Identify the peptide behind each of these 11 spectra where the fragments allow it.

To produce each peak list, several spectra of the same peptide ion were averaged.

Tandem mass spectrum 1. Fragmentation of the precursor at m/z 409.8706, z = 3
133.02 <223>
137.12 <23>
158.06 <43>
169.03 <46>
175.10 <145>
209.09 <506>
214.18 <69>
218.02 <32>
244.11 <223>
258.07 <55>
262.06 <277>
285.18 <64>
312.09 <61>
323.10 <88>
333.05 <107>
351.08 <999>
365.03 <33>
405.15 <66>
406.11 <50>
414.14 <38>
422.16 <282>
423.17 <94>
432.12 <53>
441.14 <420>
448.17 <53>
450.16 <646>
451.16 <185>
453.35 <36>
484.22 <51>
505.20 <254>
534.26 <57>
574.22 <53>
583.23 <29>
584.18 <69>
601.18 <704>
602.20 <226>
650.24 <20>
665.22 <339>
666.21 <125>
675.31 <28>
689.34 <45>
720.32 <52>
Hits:
- HAAAVLC(cam)GM(ox)GPK | 99%
Fragment matches:
- y2, 244.11
- y4, 448.17
- y5, 505.20
- y6, 665.22
- b2, 209.09
- b4, 351.08
- b5, 450.16
- b3-H2O, 262.06
- b5-H2O, 432.12
- a4, 323.10
- a5, 422.16
- y6 2+ or b4-H2O, 333.05
- b5 13C, 451.16
- y6 13C, 666.21

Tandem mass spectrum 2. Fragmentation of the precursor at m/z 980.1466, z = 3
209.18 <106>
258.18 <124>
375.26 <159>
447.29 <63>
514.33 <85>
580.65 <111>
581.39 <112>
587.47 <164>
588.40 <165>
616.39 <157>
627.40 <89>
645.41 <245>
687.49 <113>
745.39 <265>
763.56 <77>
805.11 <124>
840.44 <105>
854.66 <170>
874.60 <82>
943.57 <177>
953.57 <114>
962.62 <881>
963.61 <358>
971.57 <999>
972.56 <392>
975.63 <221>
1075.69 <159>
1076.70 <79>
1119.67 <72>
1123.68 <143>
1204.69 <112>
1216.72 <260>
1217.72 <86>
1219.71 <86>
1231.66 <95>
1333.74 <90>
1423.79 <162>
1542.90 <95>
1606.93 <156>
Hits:
- HAMFEELLPYTPGTM(ox)EIPYDVLVEK | 90%
Fragment matches:
- y3, 375.26
- y5, 587.47
- y8, 962.62
- y9, 1075.69
- y10, 1204.69
- y14, 1606.93
- y15 2+, 854.66
- b2, 209.18
- b6, 745.39
- b8, 971.57
- b10, 1231.66
- y2-H2O, 258.18
- y11-H2O, 1333.74
- y17-H2O 2+, 975.63
- b7-H2O, 840.44
- b8-H2O, 953.57
- a5, 588.40
- a8, 943.57
- b5 or b10 2+, 616.39
- y8 13C, 963.61
- b8 13C, 972.56
- y9 13C, 1076.70

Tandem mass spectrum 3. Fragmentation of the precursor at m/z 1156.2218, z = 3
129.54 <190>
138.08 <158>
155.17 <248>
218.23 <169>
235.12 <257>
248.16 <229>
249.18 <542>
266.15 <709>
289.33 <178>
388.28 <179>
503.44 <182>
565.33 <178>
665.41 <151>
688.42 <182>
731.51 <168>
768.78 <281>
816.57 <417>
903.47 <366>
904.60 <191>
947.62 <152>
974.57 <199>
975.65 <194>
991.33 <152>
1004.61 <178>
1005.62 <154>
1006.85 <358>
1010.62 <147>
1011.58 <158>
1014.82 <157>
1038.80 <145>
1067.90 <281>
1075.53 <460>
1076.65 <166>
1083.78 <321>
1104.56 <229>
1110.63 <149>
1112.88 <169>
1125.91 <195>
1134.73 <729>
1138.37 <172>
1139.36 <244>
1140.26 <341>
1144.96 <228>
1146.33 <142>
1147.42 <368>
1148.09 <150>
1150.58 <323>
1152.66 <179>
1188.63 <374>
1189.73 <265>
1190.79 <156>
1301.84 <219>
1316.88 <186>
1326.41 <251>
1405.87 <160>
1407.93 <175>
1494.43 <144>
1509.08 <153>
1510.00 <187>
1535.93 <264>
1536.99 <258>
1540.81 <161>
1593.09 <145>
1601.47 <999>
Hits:
- HQPSPSQ(deam)GNAFAGSAGTSFTPHIITASPSEDVAAK | 45%
- HQPSPSQGN(deam)AFAGSAGTSFTPHIITASPSEDVAAK | 40%
These differ only in where the modification sits.
Fragment matches under the best match:
- y2, 218.23
- y3, 289.33
- y4, 388.28
- y8, 816.57
- y9, 903.47
- y10, 974.57
- y11, 1075.53
- y12, 1188.63
- y13, 1301.84
- y15, 1535.93
- y31 2+, 1509.08
- y31 3+, 1006.85
- y33 2+, 1601.47
- y33 3+, 1067.90
- y34 3+, 1110.63
- b2, 266.15
- b11, 1152.66
- b22 2+, 1083.78
- b23 2+, 1140.26
- b27 2+, 1326.41
- b2-H2O, 248.16
- b2-NH3, 249.18
- b10 2+ or y5, 503.44
- b21 2+ or y20 2+, 1014.82
- prec-H2O 3+, 1150.58
- y9 13C, 904.60
- y11 13C, 1076.65
- y12 13C, 1189.73
- y15 13C, 1536.99

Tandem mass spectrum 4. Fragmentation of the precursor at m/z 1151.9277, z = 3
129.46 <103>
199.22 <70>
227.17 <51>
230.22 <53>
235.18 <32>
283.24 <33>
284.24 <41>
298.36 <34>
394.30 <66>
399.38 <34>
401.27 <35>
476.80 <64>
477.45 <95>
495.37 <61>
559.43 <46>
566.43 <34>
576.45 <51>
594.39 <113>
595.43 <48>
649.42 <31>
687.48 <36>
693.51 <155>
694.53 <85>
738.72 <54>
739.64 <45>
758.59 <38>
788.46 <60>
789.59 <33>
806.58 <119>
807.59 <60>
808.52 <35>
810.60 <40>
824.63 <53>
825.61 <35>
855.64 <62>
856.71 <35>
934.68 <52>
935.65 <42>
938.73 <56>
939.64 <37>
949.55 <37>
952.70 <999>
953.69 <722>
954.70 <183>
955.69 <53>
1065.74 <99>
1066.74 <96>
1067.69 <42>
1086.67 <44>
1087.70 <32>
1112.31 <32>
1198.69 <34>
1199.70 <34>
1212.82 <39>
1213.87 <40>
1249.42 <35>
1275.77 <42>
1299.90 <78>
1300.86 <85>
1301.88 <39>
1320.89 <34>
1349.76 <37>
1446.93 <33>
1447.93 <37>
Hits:
- IIATKPADGAM(ox)IN(deam)YVEGDMFSFIPPAQTVVLK | 95%
Fragment matches:
- y5, 559.43
- y6, 687.48
- y7, 758.59
- y8, 855.64
- y9, 952.70
- y10, 1065.74
- y11, 1212.82
- y12, 1299.90
- y13, 1446.93
- b2, 227.17
- b3, 298.36
- b4, 399.38
- b8, 810.60
- b10, 938.73
- b12, 1198.69
- b15 2+, 788.46
- y9-H2O, 934.68
- a2, 199.22
- y8 13C, 856.71
- b10 13C, 939.64
- y9 13C, 953.69
- y13 13C, 1447.93

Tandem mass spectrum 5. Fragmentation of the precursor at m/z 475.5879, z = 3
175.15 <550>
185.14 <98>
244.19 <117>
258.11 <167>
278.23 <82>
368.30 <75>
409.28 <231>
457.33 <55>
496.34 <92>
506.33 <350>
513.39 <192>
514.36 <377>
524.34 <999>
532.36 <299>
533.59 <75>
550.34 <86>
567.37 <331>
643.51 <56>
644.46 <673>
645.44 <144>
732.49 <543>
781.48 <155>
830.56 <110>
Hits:
- HSALDAVSLQEVR | 90%
Fragment matches:
- y1, 175.15
- y5, 644.46
- y7, 830.56
- b4, 409.28
- b5, 524.34
- b8, 781.48
- y4-H2O, 513.39
- y4-NH3, 514.36
- b3-H2O, 278.23
- b5-H2O, 506.33
- a5, 496.34
- y5 13C, 645.44

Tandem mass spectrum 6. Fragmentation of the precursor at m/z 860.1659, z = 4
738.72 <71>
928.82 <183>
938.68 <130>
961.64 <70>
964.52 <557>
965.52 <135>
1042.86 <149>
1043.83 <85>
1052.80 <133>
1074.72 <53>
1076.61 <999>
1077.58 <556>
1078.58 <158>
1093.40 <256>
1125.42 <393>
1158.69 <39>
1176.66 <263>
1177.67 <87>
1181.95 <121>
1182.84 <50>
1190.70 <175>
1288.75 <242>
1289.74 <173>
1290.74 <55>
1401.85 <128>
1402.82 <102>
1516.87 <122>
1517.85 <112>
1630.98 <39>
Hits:
- HNAEPEAVDLLM(ox)EVEDLDLLVEHVDATNYK | 60%
Fragment matches:
- y11, 1288.75
- y12, 1401.85
- y13, 1516.87
- y19 2+, 1125.42
- b17 2+, 961.64
- y10-NH3, 1158.69
- y9 or b10, 1076.61
- y20 2+ or b21 2+, 1181.95
- y11 13C, 1289.74
- y12 13C, 1402.82
- y13 13C, 1517.85

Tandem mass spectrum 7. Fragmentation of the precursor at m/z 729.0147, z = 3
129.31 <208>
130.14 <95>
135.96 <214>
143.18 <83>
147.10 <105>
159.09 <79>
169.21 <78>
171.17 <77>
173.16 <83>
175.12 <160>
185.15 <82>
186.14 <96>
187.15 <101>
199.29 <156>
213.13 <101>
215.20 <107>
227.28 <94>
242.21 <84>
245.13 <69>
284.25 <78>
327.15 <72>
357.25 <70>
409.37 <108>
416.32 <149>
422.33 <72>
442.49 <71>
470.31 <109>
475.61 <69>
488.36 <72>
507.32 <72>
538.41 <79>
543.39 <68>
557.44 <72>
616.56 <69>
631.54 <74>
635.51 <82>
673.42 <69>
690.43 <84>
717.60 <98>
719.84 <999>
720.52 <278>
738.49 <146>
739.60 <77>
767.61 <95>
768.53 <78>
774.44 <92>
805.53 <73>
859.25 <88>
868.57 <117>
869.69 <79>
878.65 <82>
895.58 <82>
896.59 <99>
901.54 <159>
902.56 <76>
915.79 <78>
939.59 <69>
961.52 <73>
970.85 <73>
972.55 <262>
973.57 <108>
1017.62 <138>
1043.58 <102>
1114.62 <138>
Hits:
- GQETSGEDPAVAAAYSLEYVK | 99%
Fragment matches:
- y1, 147.10
- y3, 409.37
- y4, 538.41
- y6, 738.49
- y7, 901.54
- y8, 972.55
- y9, 1043.58
- y10, 1114.62
- b2, 186.14
- b4, 416.32
- y6-H2O, 720.52
- b2-NH3, 169.21
- b19-H2O 2+, 961.52
- y6 13C, 739.60
- y7 13C, 902.56
- y8 13C, 973.57

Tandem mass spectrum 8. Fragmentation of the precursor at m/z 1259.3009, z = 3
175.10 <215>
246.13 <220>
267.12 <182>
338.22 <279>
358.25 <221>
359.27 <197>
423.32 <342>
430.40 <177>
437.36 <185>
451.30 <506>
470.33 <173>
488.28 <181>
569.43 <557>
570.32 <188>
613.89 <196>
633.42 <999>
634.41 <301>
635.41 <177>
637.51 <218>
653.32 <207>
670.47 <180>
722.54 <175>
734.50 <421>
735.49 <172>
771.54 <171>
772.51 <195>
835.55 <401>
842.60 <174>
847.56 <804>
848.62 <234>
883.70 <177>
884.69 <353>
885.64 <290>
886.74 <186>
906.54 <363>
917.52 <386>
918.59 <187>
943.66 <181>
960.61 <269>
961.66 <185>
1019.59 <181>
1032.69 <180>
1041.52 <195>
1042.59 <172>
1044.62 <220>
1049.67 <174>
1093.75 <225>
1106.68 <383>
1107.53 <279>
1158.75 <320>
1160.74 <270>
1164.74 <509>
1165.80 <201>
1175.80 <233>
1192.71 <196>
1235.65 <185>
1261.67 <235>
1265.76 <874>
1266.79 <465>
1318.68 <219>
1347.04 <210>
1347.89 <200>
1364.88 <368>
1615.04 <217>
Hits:
- HEALPAQAVDQTGPVQNEVEAMILQSLATTPLM(ox)EK | 99%
Fragment matches:
- y3, 423.32
- y5, 633.42
- y6, 734.50
- y7, 835.55
- y8, 906.54
- y9, 1019.59
- y10, 1106.68
- y30 2+, 1615.04
- b2, 267.12
- b3, 338.22
- b4, 451.30
- b9, 917.52
- b10, 1032.69
- b11, 1160.74
- b12, 1261.67
- b13, 1318.68
- b18 2+, 943.66
- b22 2+, 1158.75
- y5 13C, 634.41
- y6 13C, 735.49
- b9 13C, 918.59
- y10 13C, 1107.53

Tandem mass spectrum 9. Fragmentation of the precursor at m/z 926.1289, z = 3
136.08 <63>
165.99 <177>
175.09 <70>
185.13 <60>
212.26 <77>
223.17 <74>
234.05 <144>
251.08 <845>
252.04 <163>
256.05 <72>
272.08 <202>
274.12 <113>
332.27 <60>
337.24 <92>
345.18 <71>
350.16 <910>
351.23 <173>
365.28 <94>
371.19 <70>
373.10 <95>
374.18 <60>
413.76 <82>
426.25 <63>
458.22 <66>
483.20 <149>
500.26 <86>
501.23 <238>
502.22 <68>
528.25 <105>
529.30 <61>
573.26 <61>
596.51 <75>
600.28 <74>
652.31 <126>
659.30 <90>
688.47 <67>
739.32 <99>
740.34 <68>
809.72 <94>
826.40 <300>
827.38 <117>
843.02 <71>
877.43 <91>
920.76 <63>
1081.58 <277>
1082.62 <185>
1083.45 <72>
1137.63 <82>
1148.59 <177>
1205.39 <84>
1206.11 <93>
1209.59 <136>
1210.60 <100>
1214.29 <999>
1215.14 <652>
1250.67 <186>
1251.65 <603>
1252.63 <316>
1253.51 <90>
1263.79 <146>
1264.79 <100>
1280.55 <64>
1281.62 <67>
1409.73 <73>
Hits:
- IHVPGPLYMTEEEAQGVVSSGHSVPR | 99%
Fragment matches:
- y1, 175.09
- y2, 272.08
- y3, 371.19
- y4, 458.22
- y6, 652.31
- y7, 739.32
- y8, 826.40
- y8 2+, 413.76
- y11, 1081.58
- y12, 1209.59
- y13, 1280.55
- y14, 1409.73
- y19 3+, 688.47
- y23 2+, 1214.29
- y23 3+, 809.72
- y24 2+, 1263.79
- y24 3+, 843.02
- b2, 251.08
- b3, 350.16
- b8, 877.43
- b2-NH3, 234.05
- b3-H2O, 332.27
- a2, 223.17
- a6, 573.26
- immonium Y, 136.08
- b3 13C, 351.23
- y8 13C, 827.38
- y11 13C, 1082.62

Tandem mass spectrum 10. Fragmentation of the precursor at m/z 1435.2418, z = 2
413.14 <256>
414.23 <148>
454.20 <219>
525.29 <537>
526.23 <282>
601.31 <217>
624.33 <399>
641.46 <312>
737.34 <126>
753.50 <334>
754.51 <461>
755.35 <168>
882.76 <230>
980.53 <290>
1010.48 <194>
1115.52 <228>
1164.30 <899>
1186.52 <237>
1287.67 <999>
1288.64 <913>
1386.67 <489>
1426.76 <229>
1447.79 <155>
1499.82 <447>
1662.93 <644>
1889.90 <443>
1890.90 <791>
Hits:
- IILNAVEQVGGIYLVTADHGNAEDMVK | 90%
Fragment matches:
- y10, 1115.52
- y11, 1186.52
- y12, 1287.67
- y13, 1386.67
- y14, 1499.82
- y15, 1662.93
- y18, 1889.90
- b4, 454.20
- b5, 525.29
- b6, 624.33
- b7, 753.50
- b9, 980.53
- y22-H2O 2+, 1164.30
- y12 13C, 1288.64

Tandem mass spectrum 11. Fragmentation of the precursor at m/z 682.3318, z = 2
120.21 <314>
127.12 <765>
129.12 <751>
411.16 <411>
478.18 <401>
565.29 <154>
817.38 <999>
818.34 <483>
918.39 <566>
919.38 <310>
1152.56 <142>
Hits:
- GPGYATPLEAMEK | 90%
Fragment matches:
- y4, 478.18
- y7, 817.38
- y8, 918.39
- y10, 1152.56
- y1-H2O, 129.12
- a2, 127.12
- y7 13C, 818.34
- y8 13C, 919.38

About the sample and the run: Species: Zea mays. Peptide fragmentation: HCD. The fragment scans are low resolution (about ±0.5 m/z).